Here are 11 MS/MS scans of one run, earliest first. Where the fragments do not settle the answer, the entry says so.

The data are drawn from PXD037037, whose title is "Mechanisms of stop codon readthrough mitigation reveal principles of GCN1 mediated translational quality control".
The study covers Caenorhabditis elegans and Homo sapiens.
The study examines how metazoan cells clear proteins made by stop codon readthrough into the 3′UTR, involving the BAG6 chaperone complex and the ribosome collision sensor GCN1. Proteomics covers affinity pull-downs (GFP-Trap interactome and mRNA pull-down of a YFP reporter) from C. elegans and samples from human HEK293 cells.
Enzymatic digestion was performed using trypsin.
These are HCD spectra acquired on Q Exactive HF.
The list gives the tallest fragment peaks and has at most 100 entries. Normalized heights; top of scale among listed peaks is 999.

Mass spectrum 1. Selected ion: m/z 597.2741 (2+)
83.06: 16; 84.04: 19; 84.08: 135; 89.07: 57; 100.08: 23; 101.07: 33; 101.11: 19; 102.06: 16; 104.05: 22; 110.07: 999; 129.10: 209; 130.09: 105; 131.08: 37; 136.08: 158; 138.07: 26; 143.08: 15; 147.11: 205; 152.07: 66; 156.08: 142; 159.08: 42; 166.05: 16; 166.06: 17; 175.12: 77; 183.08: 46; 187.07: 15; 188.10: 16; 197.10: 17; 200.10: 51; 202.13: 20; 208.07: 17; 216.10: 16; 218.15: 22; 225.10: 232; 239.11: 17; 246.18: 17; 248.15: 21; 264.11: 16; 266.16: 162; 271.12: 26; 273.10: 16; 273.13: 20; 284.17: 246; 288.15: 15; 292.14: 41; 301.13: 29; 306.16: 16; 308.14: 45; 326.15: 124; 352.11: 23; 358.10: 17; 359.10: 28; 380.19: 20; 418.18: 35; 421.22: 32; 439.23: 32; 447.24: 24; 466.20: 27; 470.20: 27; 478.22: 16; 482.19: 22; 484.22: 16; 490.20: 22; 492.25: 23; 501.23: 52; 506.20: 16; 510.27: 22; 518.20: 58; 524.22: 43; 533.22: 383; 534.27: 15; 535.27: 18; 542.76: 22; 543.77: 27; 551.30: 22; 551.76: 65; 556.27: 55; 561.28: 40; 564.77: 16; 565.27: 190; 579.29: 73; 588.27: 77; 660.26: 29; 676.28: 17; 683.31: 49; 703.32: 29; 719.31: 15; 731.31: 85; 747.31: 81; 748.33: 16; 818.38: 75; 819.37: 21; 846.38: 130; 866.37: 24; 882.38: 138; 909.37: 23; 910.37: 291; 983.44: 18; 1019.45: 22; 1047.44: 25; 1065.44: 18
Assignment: none found

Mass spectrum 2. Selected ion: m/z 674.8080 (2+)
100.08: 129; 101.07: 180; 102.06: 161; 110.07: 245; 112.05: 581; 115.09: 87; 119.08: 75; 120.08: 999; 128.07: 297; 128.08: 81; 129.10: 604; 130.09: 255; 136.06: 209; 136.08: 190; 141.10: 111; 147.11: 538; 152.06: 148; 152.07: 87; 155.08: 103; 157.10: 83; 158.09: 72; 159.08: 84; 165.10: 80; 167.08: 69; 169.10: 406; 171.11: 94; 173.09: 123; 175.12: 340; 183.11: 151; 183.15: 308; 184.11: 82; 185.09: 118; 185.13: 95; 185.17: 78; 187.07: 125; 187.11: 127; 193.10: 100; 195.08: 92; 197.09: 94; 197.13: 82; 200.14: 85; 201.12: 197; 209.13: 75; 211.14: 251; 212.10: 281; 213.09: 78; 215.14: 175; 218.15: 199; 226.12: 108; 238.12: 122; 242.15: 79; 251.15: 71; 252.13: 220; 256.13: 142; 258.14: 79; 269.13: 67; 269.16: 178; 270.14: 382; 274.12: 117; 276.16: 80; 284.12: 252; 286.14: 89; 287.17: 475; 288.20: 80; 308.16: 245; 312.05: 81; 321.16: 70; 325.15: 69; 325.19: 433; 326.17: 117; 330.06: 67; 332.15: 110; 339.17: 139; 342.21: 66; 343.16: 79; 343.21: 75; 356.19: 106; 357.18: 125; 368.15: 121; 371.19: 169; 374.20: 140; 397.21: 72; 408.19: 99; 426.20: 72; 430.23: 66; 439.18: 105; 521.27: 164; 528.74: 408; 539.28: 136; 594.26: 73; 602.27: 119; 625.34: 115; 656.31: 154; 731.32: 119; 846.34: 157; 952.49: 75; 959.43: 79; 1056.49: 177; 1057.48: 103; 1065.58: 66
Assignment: GSFPLDHEGTC(cam)K selected as M+1, 0.99
Modified residues: carbamidomethylation on C11
Share of listed intensity explained: 26%
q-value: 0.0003
Fragment annotation: y1 (147.11); y3 (408.19); y5 (594.26); y6 (731.32); y7 (846.34); y8 (959.43); y9 (1056.49); y9++ (528.74); y10++ (602.27); y1-H2O (129.10); y1-NH3 (130.09); b3-H2O (274.12); PLD internal (326.17); immonium E (102.06); immonium H (110.07); immonium F (120.08)

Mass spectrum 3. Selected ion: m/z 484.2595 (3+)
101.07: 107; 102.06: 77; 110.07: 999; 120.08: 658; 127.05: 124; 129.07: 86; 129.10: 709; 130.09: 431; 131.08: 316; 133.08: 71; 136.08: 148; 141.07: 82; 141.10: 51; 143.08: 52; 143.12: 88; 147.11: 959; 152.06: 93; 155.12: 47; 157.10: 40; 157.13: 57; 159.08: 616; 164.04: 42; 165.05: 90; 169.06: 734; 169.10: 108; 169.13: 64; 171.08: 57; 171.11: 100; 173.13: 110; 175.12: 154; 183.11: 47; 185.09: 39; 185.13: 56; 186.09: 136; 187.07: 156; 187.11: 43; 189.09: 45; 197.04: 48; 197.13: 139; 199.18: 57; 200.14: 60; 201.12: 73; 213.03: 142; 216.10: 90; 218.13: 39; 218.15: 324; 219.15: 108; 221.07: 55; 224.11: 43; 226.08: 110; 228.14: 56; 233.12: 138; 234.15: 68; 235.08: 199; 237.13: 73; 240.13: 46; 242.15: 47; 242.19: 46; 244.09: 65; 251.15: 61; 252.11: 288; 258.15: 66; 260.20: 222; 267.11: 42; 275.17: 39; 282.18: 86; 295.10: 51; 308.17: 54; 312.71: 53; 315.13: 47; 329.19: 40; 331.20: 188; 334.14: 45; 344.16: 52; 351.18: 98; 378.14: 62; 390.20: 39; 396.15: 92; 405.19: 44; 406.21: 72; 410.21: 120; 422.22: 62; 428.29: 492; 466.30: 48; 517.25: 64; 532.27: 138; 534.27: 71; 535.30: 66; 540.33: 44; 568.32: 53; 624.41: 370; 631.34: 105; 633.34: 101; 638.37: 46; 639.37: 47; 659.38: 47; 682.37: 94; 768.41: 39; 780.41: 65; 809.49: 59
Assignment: NHVAIFHVAAGDAK selected as M+1, 0.99
Modified residues: none
Share of listed intensity explained: 42%
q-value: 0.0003
Fragment annotation: y1 (147.11); y2 (218.15); y4 (390.20); y6 (532.27); y7 (631.34); y8 (768.41); b2 (252.11); b3 (351.18); b4 (422.22); b5 (535.30); b6 (682.37); b7++ (410.21); y1-H2O (129.10); y1-NH3 (130.09); y2-H2O (200.14); y2-NH3 (201.12); b2-NH3 (235.08); b4-NH3 (405.19); a2 (224.11); VAA internal (242.15); AGD internal (244.09); HVA internal (308.17); AAGD internal (315.13); immonium H (110.07); immonium F (120.08)

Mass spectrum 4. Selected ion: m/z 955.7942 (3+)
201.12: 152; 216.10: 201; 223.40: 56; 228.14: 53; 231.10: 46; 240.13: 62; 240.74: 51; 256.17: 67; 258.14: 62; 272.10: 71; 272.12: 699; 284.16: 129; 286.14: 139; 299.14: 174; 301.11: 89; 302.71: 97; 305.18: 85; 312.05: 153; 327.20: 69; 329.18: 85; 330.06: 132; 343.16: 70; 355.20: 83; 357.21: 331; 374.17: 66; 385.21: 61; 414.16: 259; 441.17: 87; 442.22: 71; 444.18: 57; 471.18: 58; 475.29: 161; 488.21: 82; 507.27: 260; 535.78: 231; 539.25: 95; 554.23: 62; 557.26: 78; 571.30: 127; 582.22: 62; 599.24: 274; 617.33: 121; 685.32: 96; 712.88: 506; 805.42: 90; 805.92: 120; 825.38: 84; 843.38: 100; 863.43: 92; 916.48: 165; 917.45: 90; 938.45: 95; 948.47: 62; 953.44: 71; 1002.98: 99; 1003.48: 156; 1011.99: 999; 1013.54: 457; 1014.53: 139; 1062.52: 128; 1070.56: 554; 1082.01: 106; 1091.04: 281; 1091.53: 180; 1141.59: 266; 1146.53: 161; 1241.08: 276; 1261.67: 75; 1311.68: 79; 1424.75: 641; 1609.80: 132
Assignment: VGDIGDQGTP(ox)GQDGQP(ox)GLAGPP(ox)GRDGLTGK, 0.70; alternatively something unlisted, 0.30
Fragment annotation: y3 (305.18); y5 (475.29); y9 (916.48); y10 (1013.54); y10++ (507.27); y11 (1070.56); y11++ (535.78); y12 (1141.59); y12++ (571.30); y15 (1424.75); y15++ (712.88); y17++ (805.42); y21++ (1011.99); y22++ (1062.52); y23++ (1091.04); y26++ (1241.08); b3 (272.12); b4 (385.21); b5 (442.22); b6 (557.26); b7 (685.32); b9 (843.38); y4-NH3++ (201.12); y21-H2O++ (1002.98); y21-NH3++ (1003.48); y23-H2O++ (1082.01); y24-NH3++ (1146.53); b6-H2O (539.25); b9-H2O (825.38); a4 (357.21); P(ox)GL internal (284.16); GDI internal (286.14); P(ox)GQ internal (299.14); GDQ internal (301.11); GLTG internal (329.18); GDIG internal (343.16); P(ox)GLA internal (355.20); P(ox)GQD internal (414.16); P(ox)GQDG internal (471.18); P(ox)GQDGQ internal (599.24); y17++ isotope (805.92)

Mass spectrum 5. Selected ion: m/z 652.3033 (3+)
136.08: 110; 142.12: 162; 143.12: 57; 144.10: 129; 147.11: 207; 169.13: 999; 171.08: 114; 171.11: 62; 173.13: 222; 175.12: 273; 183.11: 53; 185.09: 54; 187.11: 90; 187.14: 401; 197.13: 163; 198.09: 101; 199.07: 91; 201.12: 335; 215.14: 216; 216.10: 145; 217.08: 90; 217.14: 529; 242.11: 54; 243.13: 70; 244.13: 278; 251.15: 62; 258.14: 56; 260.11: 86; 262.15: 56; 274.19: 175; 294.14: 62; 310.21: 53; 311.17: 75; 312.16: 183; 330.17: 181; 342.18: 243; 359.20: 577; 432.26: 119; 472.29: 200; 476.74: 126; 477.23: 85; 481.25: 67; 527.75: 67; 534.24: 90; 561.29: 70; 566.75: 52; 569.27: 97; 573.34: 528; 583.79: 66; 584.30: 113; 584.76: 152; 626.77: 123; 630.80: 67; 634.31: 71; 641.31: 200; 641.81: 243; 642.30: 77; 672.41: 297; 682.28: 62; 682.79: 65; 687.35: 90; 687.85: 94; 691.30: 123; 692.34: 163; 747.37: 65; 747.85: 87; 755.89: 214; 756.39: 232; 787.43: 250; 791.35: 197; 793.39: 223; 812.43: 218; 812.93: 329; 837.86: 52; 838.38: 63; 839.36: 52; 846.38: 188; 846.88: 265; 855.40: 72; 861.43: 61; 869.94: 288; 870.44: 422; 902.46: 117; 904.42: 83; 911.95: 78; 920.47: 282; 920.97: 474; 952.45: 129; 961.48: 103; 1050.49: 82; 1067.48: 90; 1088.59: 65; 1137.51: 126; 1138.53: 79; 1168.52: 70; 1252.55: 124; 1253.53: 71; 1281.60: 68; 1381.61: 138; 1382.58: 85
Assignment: LMQSLEDSEQTMEREK selected as M+1, 0.99
Modified residues: none
Share of listed intensity explained: 22%
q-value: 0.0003
Fragment annotation: y1 (147.11); y3 (432.26); y4 (561.29); y5 (692.34); y6 (793.39); y8 (1050.49); y9 (1137.51); y9++ (569.27); y10 (1252.55); y10++ (626.77); y11 (1381.61); y11++ (691.30); y12++ (747.85); y13++ (791.35); y14++ (855.40); b8 (904.42); y2-H2O (258.14); y11-H2O++ (682.28); y11-NH3++ (682.79); y14-H2O++ (846.38); y14-NH3++ (846.88); a2 (217.14); SLE-H2O internal (312.16); SLE internal (330.17)

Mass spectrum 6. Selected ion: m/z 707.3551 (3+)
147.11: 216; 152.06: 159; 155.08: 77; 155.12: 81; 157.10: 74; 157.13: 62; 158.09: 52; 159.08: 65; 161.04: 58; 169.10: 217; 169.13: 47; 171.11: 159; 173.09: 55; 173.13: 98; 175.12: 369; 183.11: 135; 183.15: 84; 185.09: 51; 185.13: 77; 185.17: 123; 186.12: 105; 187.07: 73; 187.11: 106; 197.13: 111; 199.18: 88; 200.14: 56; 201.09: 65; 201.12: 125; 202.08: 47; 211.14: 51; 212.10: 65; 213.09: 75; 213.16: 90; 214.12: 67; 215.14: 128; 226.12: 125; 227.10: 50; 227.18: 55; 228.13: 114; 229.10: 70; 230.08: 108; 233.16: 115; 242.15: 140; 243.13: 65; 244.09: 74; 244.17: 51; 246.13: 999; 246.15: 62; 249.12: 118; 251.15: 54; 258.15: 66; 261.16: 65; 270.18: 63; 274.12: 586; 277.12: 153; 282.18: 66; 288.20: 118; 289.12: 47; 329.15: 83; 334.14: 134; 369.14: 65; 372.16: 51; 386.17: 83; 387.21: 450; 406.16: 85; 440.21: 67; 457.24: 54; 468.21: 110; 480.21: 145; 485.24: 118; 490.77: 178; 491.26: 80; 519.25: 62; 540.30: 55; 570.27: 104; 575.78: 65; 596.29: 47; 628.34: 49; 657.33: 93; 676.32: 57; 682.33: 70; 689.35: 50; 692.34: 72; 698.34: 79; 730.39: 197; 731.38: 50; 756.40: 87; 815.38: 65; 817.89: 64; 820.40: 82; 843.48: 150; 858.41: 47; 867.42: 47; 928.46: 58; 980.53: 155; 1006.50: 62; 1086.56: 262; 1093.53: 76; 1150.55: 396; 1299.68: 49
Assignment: C(cam)LLVGVDNVGSK(cm)QM(ox)QEIR, 0.75; alternatively something unlisted, 0.25
Fragment annotation: y1 (175.12); y2 (288.20); y5 (692.34); y6 (820.40); y7 (1006.50); y8 (1093.53); y9 (1150.55); y9++ (575.78); y11++ (682.33); y14++ (817.89); y15++ (867.42); y17++ (980.53); b2 (274.12); b3 (387.21); y1-NH3 (158.09); y5-CH4SO (628.34); y6-CH4SO (756.40); y9-CH4SO (1086.56); y15-H2O++ (858.41); a2 (246.13); LVG internal (270.18); VDN internal (329.15); GVDN internal (386.17)

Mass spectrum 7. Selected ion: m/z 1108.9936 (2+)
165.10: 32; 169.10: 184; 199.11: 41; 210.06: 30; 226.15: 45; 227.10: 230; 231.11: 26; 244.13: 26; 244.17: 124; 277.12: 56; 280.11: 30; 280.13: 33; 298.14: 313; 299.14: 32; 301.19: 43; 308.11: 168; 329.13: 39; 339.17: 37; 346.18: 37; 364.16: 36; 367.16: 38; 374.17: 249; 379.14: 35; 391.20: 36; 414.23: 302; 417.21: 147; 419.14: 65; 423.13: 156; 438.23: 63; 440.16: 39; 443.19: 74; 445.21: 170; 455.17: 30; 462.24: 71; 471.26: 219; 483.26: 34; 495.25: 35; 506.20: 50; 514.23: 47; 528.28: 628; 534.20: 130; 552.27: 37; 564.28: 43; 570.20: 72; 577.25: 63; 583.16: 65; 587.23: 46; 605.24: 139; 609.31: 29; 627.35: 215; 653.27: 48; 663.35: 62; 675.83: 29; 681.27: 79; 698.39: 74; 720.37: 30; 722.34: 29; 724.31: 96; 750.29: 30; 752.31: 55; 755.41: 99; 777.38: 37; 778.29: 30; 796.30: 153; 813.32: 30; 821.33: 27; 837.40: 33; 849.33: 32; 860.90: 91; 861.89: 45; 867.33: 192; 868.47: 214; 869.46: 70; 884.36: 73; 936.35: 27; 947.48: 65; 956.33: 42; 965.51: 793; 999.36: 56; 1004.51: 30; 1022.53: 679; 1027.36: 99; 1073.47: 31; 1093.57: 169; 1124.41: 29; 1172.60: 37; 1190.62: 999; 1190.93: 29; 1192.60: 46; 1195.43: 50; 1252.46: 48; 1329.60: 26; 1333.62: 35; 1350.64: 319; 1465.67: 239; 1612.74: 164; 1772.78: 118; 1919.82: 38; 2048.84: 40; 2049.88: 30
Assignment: APEFC(cam)FDC(cam)PAGPP(ox)GAVGGP(ox)GPK, 0.70; alternatively something unlisted, 0.30
Fragment annotation: y2 (244.17); y3 (301.19); y4 (414.23); y5 (471.26); y6 (528.28); y7 (627.35); y8 (698.39); y9 (755.41); y11 (965.51); y11++ (483.26); y12 (1022.53); y13 (1093.57); y14 (1190.62); y15 (1350.64); y15++ (675.83); y16 (1465.67); y17 (1612.74); y18 (1772.78); y21++ (1073.47); b2 (169.10); b3 (298.14); b4 (445.21); b5 (605.24); b6 (752.31); b7 (867.33); b8 (1027.36); b9 (1124.41); y2-H2O (226.15); y15-NH3 (1333.62); b3-H2O (280.13); b5-H2O (587.23); b7-H2O (849.33); a4 (417.21); a5 (577.25); a6 (724.31); PE-CO internal (199.11); PE internal (227.10); EF internal (277.12); FC(cam) internal (308.11); C(cam)PA internal (329.13); AGPP(ox) internal (339.17); PEF internal (374.17); C(cam)FD internal (423.13); PP(ox)GAV internal (438.23); FC(cam)F internal (455.17); PP(ox)GAVG internal (495.25); PEFC(cam) internal (534.20); FC(cam)FD internal (570.20); C(cam)FDC(cam) internal (583.16); PEFC(cam)F internal (681.27); PEFC(cam)FD internal (796.30)

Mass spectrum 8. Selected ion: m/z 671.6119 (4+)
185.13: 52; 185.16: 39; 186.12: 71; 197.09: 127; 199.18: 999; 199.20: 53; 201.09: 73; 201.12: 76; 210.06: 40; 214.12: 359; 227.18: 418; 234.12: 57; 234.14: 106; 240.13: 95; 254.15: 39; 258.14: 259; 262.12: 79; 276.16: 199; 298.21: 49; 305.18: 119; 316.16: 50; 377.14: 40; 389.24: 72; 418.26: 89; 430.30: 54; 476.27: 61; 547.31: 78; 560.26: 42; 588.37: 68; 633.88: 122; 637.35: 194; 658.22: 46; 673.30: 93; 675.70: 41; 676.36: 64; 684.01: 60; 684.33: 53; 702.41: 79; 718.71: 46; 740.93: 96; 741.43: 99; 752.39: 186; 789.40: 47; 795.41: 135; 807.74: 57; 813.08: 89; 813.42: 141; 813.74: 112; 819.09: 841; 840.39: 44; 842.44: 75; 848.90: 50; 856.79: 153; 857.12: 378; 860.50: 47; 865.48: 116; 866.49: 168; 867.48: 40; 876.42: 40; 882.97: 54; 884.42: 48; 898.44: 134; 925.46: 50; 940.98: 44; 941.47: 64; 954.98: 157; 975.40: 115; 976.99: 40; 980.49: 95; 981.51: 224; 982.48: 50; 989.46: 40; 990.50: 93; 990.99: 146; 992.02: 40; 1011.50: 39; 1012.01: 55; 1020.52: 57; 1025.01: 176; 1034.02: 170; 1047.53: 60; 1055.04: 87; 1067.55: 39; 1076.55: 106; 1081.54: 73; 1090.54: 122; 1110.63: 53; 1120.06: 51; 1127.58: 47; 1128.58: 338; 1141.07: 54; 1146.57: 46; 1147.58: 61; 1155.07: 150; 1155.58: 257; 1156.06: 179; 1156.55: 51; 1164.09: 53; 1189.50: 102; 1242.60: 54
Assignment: LLAETEDARSDVDRHLTVIASLEK selected as M+2, 0.99
Modified residues: none
Share of listed intensity explained: 42%
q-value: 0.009
Fragment annotation: y2 (276.16); y3 (389.24); y4 (476.27); y5 (547.31); y8 (860.50); y11++ (633.88); y13++ (740.93); y17+++ (637.35); y18+++ (675.70); y19+++ (718.71); y20+++ (752.39); y21+++ (795.41); y22+++ (819.09); y23+++ (856.79); b2 (227.18); b3 (298.21); b18++ (1011.50); y2-H2O (258.14); b9-H2O (981.51); b9-NH3 (982.48); a2 (199.18); y13++ isotope (741.43); y23+++ isotope (857.12); b18++ isotope (1012.01)

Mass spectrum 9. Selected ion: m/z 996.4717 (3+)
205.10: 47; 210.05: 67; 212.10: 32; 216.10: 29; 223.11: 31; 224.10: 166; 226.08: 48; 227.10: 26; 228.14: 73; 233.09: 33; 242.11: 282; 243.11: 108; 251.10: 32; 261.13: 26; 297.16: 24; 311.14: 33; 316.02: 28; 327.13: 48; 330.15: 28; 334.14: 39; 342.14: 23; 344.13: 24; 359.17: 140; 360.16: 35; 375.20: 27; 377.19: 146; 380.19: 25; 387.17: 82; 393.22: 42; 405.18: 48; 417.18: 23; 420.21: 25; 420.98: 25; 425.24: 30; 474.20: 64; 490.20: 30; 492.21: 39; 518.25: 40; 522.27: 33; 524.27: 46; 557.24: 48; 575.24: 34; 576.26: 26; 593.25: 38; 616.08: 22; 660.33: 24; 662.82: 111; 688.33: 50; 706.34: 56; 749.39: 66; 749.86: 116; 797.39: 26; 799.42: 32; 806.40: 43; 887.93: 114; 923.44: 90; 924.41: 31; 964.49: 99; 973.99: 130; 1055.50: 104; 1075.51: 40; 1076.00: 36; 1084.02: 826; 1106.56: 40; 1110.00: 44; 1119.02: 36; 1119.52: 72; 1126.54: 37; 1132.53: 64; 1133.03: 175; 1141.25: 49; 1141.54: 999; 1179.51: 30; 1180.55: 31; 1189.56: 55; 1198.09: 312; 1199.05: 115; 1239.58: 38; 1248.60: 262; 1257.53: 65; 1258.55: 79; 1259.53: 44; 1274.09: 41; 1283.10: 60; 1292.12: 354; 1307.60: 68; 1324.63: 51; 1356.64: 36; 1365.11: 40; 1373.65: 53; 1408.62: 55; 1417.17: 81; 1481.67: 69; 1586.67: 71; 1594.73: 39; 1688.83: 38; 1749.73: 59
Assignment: GPSYSTIN(deam)GYTAYISSPSYVETESTRR, 0.99
Modified residues: deamidation on N8
Share of listed intensity explained: 68%
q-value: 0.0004
Fragment annotation: y6 (749.39); y6++ (375.20); y11 (1324.63); y11++ (662.82); y13++ (749.86); y14++ (806.40); y15++ (887.93); y16++ (923.44); y17++ (973.99); y18++ (1055.50); y19++ (1084.02); y20++ (1141.54); y21++ (1198.09); y22++ (1248.60); y23++ (1292.12); y24++ (1373.65); y25++ (1417.17); b3 (242.11); b4 (405.18); b5 (492.21); b6 (593.25); b7 (706.34); y11-NH3 (1307.60); y13-NH3 (1481.67); y14-H2O++ (797.39); y19-NH3++ (1075.51); y20-H2O++ (1132.53); y20-NH3++ (1133.03); y21-NH3++ (1189.56); y22-H2O++ (1239.58); y23-H2O++ (1283.10); y24-NH3++ (1365.11); y25-NH3++ (1408.62); b3-H2O (224.10); b4-H2O (387.17); b5-H2O (474.20); b6-H2O (575.24); b7-H2O (688.33); SY-CO internal (223.11); SY-H2O internal (233.09); SY internal (251.10)

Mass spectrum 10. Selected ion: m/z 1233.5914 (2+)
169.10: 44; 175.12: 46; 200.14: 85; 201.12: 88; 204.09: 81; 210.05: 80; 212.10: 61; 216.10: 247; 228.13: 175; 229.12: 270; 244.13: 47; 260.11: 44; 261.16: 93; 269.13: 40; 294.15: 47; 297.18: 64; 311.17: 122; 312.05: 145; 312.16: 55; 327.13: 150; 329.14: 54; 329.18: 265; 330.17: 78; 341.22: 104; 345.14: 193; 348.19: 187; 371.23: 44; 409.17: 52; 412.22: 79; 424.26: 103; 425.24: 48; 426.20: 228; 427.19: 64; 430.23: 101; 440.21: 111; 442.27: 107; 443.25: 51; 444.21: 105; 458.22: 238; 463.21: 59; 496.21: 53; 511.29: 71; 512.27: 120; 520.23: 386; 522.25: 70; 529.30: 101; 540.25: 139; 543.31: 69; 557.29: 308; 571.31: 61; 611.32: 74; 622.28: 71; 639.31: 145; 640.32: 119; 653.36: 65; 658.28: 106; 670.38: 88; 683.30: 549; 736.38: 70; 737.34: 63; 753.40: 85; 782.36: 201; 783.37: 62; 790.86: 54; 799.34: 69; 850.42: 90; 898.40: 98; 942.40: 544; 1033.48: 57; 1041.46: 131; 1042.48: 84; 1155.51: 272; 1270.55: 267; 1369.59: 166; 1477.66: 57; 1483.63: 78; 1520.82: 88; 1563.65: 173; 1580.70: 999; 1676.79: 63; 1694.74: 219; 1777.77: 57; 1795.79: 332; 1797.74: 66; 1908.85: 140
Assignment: VETNLLTNPNVDNVC(cam)VYGDSNK selected as M+1, 0.99
Modified residues: carbamidomethylation on C15
Share of listed intensity explained: 75%
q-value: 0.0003
Fragment annotation: y2 (261.16); y3 (348.19); y4 (463.21); y5 (520.23); y6 (683.30); y7 (782.36); y8 (942.40); y9 (1041.46); y10 (1155.51); y11 (1270.55); y12 (1369.59); y13 (1483.63); y14 (1580.70); y14++ (790.86); y15 (1694.74); y16 (1795.79); y16++ (898.40); y17 (1908.85); b2 (229.12); b3 (330.17); b4 (444.21); b5 (557.29); b6 (670.38); y2-NH3 (244.13); y14-NH3 (1563.65); y16-H2O (1777.77); b3-H2O (312.16); b4-H2O (426.20); b4-NH3 (427.19); b6-NH3 (653.36); b7-H2O (753.40); a2 (201.12); a5 (529.30); NL-CO internal (200.14); NP internal (212.10); TN internal (216.10); NL internal (228.13); VC(cam) internal (260.11); PNV internal (311.17); ETN-H2O internal (327.13); NVD internal (329.14); TNL internal (329.18); NLL internal (341.22); ETN internal (345.14); TNLL internal (442.27); ETNL internal (458.22); PNVDNV internal (639.31)

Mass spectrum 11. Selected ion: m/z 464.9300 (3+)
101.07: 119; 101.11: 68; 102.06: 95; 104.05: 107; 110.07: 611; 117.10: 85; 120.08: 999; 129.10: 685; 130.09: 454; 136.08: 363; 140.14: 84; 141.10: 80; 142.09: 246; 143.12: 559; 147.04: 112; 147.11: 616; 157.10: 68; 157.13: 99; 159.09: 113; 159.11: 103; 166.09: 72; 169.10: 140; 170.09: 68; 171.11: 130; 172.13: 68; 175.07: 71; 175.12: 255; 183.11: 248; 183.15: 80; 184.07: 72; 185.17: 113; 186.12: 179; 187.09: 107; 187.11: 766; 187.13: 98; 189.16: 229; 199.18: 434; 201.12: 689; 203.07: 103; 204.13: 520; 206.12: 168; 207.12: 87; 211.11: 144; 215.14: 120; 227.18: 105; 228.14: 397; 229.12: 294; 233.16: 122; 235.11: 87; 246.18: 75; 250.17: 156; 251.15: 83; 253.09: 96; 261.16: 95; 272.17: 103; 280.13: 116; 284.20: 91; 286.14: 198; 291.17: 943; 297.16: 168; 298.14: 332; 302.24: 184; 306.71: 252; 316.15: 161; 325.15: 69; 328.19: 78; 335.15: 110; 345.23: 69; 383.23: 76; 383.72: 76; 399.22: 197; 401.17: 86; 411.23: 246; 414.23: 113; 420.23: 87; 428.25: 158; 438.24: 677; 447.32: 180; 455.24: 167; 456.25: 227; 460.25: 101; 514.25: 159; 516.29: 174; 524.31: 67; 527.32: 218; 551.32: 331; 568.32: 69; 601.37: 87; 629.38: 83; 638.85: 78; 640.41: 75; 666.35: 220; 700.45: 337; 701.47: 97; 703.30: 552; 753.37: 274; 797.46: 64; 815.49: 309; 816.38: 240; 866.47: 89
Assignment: VQK(cm)LLSDLFSGK, 0.75; alternatively something unlisted, 0.25
Fragment annotation: y1 (147.11); y2 (204.13); y3 (291.17); y4 (438.24); y5 (551.32); y6 (666.35); y7 (753.37); y8 (866.47); b2 (228.14); b3 (414.23); b4 (527.32); b5 (640.41); y1-H2O (129.10); y1-NH3 (130.09); y2-H2O (186.12); y2-NH3 (187.11); y4-H2O (420.23); y11-NH3++ (638.85); b2-NH3 (211.11); LSD-H2O internal (298.14); LSD internal (316.15); QK(cm)L internal (428.25); immonium Q (101.07); immonium K (101.11); immonium F (120.08)